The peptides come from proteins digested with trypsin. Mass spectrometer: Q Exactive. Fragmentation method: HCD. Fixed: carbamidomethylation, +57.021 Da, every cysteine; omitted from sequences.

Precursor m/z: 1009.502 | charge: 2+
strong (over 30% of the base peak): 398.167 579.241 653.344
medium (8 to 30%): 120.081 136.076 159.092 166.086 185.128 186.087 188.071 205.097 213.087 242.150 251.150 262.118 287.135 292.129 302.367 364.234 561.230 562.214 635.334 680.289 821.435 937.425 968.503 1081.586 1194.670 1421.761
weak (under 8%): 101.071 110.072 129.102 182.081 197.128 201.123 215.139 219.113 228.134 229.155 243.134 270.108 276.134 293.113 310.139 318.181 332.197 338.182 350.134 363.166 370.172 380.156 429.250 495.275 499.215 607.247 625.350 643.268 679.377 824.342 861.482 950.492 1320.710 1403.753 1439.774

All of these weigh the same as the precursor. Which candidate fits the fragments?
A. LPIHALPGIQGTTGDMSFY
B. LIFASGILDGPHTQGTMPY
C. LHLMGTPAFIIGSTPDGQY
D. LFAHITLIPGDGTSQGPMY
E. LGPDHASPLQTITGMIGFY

C, that is, LHLMGTPAFIIGSTPDGQY.

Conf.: 0.99
Ions assigned: 182.081 y1 +Y | 310.139 y2 +Q | 579.241 y5 +PDG | 680.289 y6 +T | 824.342 y8 +GS | 937.425 y9 +I | 251.150 b2 +LH | 364.234 b3 +L | 495.275 b4 +M | 653.344 b6 +GT | 821.435 b8 +PA | 968.503 b9 +F | 1081.586 b10 +I | 1194.670 b11 +I | 1439.774 b14 +GST | 292.129 y2-H2O | 293.113 y2-NH3 | 350.134 y3-NH3 | 561.230 y5-H2O | 562.214 y5-NH3 | 635.334 b6-H2O | 950.492 b9-H2O | 1320.710 b13-H2O | 1421.761 b14-H2O | 625.350 a6 | 186.087 internal-GQ | 213.087 internal-PD | 219.113 internal-AF | 270.108 internal-PDG | 332.197 internal-AFI | 398.167 internal-PDGQ | 429.250 internal-PAFI | 101.071 imm(Q) | 110.072 imm(H) | 120.081 imm(F) | 136.076 imm(Y)